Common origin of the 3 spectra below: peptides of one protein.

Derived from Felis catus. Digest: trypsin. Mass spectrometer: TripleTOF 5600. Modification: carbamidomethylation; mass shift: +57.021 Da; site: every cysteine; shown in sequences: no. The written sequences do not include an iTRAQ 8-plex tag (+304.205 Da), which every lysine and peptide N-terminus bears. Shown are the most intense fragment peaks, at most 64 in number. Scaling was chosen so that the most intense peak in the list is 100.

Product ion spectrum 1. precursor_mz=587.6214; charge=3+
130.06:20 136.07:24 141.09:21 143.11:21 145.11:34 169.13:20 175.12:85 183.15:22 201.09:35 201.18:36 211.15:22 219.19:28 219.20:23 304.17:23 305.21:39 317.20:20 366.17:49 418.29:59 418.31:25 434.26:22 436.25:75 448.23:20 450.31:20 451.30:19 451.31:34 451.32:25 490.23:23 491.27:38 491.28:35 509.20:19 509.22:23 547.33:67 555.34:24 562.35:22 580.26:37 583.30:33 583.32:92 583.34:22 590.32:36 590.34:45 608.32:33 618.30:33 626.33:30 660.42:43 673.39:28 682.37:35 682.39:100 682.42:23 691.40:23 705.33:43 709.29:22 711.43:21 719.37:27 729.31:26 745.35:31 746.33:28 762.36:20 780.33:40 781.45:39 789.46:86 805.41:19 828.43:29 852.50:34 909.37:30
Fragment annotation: 175.12 -> y1, 436.25 -> b1, 509.22 -> y4, 555.34 -> a2, 580.26 -> y5, 583.32 -> b2, 682.39 -> b3, 709.29 -> y6, 780.33 -> y7, 852.50 -> b5, 909.37 -> y8
Suggested sequence: MFVVAEAEASSCR
Probability correct: 0.99
Alternative assignments: none in contention

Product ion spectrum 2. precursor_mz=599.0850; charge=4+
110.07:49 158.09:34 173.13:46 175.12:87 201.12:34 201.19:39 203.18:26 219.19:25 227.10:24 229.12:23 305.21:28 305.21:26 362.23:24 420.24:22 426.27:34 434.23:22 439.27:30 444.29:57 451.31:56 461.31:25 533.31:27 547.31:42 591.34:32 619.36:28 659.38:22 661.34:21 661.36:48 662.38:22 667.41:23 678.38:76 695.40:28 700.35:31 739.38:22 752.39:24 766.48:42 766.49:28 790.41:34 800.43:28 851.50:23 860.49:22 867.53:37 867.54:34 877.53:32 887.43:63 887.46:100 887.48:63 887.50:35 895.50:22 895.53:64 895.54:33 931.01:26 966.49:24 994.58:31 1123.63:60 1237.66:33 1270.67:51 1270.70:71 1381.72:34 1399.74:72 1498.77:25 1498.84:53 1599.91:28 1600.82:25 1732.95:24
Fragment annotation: 158.09 -> y1-NH3, 175.12 -> y1, 201.12 -> internal VT, 227.10 -> internal PE, 229.12 -> y2-NH3, 305.21 -> cleaved tag, 434.23 -> y4, 439.27 -> b5-H2O^2, 461.31 -> b1, 533.31 -> y5, 591.34 -> b2-NH3, 661.36 -> y6, 667.41 -> a3, 678.38 -> b3-NH3, 695.40 -> b3, 790.41 -> y7, 800.43 -> y15^2, 867.53 -> a5, 877.53 -> b5-H2O, 887.46 -> y8, 895.53 -> b5, 931.01 -> b14^2, 994.58 -> b6, 1123.63 -> b7, 1237.66 -> b9, 1270.67 -> y12, 1381.72 -> y13-H2O, 1399.74 -> y13, 1498.77 -> y14, 1732.95 -> b13
Suggested sequence: RFSVTVEGGLRPEQVTSAR
Probability correct: 0.99
Alternative assignments: none in contention

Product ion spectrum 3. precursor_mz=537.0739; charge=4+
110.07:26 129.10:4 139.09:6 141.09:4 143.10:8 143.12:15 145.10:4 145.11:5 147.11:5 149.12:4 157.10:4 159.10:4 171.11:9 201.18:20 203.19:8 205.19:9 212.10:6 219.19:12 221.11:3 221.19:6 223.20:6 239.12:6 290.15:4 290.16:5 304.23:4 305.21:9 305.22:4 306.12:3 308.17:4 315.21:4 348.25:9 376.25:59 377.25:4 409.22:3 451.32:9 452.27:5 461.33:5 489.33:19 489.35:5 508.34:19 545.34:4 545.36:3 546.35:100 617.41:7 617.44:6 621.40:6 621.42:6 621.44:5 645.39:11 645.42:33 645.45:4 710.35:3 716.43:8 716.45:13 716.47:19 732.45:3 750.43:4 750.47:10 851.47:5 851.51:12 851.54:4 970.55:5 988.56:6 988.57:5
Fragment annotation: 110.07 -> imm H, 143.12 -> internal LG-CO, 171.11 -> internal LG, 348.25 -> a1, 376.25 -> b1, 409.22 -> internal TGLH, 451.32 -> y1, 461.33 -> a2, 489.33 -> b2, 508.34 -> y2, 546.35 -> b3, 621.42 -> y3, 645.42 -> b4, 716.45 -> b5, 732.45 -> y4-H2O, 750.47 -> y4, 851.51 -> y5, 970.55 -> y6-H2O, 988.57 -> y6
Suggested sequence: ALGVAVATGLHTELGK
Probability correct: 0.99
Alternative assignments: none in contention

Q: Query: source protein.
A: Calcium-transporting ATPase (ATP2A3, A0ABI7ZM09).

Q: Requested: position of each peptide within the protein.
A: RFSVTVEGGLRPEQVTSAR (15-33), ALGVAVATGLHTELGK (219-234), MFVVAEAEASSCR (366-378).

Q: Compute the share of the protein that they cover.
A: They cover 5% of the protein, 48 of its 999 residues.